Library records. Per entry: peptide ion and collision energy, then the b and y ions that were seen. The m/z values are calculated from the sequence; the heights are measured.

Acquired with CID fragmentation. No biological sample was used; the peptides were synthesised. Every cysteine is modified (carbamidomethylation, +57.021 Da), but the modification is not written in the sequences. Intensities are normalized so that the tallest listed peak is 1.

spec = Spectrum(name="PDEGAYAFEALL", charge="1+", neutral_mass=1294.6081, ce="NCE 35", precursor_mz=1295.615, masses=[399.151, 470.188, 633.251, 704.289, 826.435, 851.357, 954.493, 980.400, 1051.437, 1083.536, 1164.521], heights=[0.010, 0.030, 0.090, 0.140, 0.010, 0.140, 0.020, 0.320, 0.720, 0.010, 1.000], ion=["b4", "b5", "b6", "b7", "y7", "b8", "y9", "b9", "b10", "y10", "b11"])

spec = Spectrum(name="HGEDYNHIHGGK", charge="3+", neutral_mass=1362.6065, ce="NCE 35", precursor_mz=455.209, masses=[147.113, 195.088, 204.134, 261.156, 324.130, 324.682, 381.704, 398.215, 427.165, 439.157, 463.236, 483.707, 511.299, 520.749, 552.236, 580.747, 585.270, 602.221, 609.258, 613.781, 648.358, 716.263, 762.401, 853.322, 966.406], heights=[0.027, 0.108, 0.027, 0.270, 0.054, 0.243, 0.054, 0.541, 0.811, 1.000, 0.378, 0.243, 0.514, 0.135, 0.406, 0.135, 0.108, 0.135, 0.541, 0.865, 0.216, 0.297, 0.054, 0.081, 0.081], ion=["y1", "b2", "y2", "y3", "b3", "y6 2+", "y7 2+", "y4", "b7 2+", "b4", "y8 2+", "b8 2+", "y5", "y9 2+", "b9 2+", "b10 2+", "y10 2+", "b5", "b11 2+", "y11 2+", "y6", "b6", "y7", "b7", "b8"])

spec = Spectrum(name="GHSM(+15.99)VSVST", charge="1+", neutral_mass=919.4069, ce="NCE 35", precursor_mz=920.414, masses=[429.155, 492.266, 528.224, 615.255, 639.302, 714.324, 726.334, 801.356], heights=[0.060, 0.030, 0.250, 0.140, 0.030, 1.000, 0.060, 0.560], ion=["b4", "y5", "b5", "b6", "y6", "b7", "y7", "b8"])